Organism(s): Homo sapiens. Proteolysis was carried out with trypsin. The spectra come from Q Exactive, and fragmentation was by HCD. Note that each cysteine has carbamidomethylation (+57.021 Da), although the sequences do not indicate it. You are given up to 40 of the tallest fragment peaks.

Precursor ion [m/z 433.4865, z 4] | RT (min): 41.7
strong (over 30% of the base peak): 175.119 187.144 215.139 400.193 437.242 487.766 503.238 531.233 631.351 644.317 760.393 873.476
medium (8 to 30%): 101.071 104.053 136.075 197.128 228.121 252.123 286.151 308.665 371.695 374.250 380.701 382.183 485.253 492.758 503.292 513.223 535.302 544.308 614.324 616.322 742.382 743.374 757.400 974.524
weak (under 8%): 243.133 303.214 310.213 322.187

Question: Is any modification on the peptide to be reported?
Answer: No, none to report.

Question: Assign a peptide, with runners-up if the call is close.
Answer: ERNMLLTLEQEAKR [very high, 99%]

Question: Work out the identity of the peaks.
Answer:
| m/z | ion |
|---|---|
| 101.071 | Imm-Q |
| 104.053 | Imm-M |
| 175.119 | y1 |
| 187.144 | internal LT-CO |
| 197.128 | internal LT-H2O |
| 215.139 | internal LT |
| 243.133 | internal LE |
| 286.151 | b2 |
| 303.214 | y2 |
| 371.695 | y6-H2O++ |
| 374.250 | y3 |
| 380.701 | y6++ |
| 382.183 | b3-H2O |
| 400.193 | b3 |
| 437.242 | y7++ |
| 487.766 | y8++ |
| 503.238 | a4 |
| 503.292 | y4 |
| 513.223 | b4-H2O |
| 531.233 | b4 |
| 535.302 | y9-H2O++ |
| 544.308 | y9++ |
| 614.324 | y5-NH3 |
| 616.322 | a5 |
| 631.351 | y5 |
| 644.317 | b5 |
| 742.382 | y6-H2O |
| 743.374 | y6-NH3 |
| 757.400 | b6 |
| 760.393 | y6 |
| 873.476 | y7 |
| 974.524 | y8 |

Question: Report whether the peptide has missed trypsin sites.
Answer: 2, on the C-terminal side of R2 and K13.

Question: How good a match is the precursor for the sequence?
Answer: The error is +1.4 ppm, given a calculated m/z of 433.4859.

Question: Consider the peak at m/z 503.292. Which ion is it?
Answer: m/z 503.292 is y4: the last 4 residues (EAKR), charge 1+.

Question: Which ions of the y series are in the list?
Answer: y1, y2, y3, y4, y5, y6, y7, y8 and y9.